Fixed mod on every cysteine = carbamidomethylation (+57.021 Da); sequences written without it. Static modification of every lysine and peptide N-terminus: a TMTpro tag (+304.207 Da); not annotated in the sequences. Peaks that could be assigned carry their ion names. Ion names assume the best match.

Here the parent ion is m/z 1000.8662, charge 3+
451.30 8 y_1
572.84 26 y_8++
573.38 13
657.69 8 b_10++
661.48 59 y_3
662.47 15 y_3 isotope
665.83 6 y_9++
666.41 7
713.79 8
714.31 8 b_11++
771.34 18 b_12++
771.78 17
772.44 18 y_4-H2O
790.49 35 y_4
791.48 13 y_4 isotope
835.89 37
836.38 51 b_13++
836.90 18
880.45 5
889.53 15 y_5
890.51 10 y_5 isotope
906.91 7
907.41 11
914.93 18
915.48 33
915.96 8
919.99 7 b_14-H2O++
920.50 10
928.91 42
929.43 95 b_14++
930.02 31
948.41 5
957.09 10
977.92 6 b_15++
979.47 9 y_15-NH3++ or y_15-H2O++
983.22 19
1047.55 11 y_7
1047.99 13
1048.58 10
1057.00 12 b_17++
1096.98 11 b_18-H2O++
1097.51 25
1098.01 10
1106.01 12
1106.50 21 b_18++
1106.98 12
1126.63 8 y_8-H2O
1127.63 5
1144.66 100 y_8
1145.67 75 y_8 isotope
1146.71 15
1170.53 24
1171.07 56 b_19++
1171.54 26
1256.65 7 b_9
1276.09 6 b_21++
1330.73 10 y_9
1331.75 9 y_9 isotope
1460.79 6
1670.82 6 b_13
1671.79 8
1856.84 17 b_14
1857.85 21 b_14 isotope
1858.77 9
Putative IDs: {"GIEHGVETEGLDEWPGTVEPLK": "99%"}
Mods: only the fixed ones
Formula: C122[13C]14H212N28[15N]4O43
Precursor mass error: +1.0 ppm
Share of listed intensity explained: 62%
Backbone bonds with an ion: 11 of 21
Source protein: Imidazole glycerol phosphate synthase subunit HisH (hisH, A0A291Q6A9)
Location: 94-115
Species: Streptomyces formicae
Neutral mass: 2999.577 Da
Order not shown by the fragments: G1-E9, G16-T17, P20-L21

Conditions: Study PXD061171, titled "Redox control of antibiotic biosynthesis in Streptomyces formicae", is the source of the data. The sample derives from Streptomyces formicae. Sample details: material: whole-cell biomass; medium: SFM agar; time: 5 days growth. enzyme=trypsin. Instrument: Orbitrap Eclipse; fragmentation: CID. MS2 resolution: low (0.5 m/z tolerance).